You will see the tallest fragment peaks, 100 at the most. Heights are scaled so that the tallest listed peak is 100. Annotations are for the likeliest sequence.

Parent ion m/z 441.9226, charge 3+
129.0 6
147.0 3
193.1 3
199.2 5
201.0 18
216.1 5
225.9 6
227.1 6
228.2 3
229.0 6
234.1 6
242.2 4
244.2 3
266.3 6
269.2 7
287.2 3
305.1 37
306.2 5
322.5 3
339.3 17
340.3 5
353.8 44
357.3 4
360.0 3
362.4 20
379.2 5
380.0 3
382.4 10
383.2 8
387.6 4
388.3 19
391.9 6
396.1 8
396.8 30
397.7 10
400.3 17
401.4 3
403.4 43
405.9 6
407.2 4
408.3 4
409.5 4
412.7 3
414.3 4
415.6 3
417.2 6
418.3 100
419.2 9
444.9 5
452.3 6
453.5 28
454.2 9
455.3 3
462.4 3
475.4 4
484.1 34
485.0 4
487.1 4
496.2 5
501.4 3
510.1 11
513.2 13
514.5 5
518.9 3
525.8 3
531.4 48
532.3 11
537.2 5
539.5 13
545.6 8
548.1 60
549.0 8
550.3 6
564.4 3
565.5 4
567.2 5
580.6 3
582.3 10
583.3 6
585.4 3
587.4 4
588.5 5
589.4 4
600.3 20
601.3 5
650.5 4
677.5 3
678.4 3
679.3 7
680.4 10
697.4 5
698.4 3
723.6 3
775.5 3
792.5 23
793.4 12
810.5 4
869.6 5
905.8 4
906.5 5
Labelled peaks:
y3 +RDK 418.3
b5 679.3
b7 +IN 906.5
y2-H2O 244.2
y3-H2O 400.3
y6²⁺ or b6²⁺ 396.8
y4 or b4 532.3
y6 or b6 792.5
y3-H2O 13C 401.4
y3 13C 419.2
Proposed peptide: RYLVFINRDK
Probability: 70%
Observed mass: 1322.746 Da

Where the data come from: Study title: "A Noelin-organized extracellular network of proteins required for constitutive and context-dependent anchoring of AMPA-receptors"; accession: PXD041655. Organisms in this study: Mus musculus and Rattus norvegicus. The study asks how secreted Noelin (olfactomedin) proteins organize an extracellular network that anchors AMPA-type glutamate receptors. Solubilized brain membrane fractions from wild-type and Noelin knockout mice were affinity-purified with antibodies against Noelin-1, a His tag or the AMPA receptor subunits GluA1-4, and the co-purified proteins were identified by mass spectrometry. The sample: method: Orbitrap Elite, nanoLC-MS/MS, CID top-10, positive; genotype: Noelin-1 knockout; treatment: affinity purification with anti-Noelin-1 serum. Proteins were cut into peptides with trypsin. The method of fragmentation was CID. Fragment m/z values are accurate only to about 0.5.